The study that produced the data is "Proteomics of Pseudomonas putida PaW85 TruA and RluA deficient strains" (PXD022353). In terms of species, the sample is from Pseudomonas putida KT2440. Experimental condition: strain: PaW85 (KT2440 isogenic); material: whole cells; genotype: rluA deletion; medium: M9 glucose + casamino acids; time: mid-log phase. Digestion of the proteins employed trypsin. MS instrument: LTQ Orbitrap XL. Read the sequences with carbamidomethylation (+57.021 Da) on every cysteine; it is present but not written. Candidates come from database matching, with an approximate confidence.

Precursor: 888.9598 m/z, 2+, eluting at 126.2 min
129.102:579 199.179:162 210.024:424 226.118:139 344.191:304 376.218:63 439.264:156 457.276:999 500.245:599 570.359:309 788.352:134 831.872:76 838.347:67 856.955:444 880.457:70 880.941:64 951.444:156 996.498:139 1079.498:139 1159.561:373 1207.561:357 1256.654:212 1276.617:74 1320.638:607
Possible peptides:
#1 TNKIIQQLEAEQM[Oxidation]SK [possible]
#2 TNKIIQQIEAEQM[Oxidation]SK [possible]
Fragment ions under the best match: y1-H2O = 129.102; b3 = 344.191; b4-H2O = 439.264; b4 = 457.276; b5 = 570.359; p-CH4SO²⁺ = 856.955; y8 = 951.444; y9 = 1079.498; y10 = 1207.561; y11 = 1320.638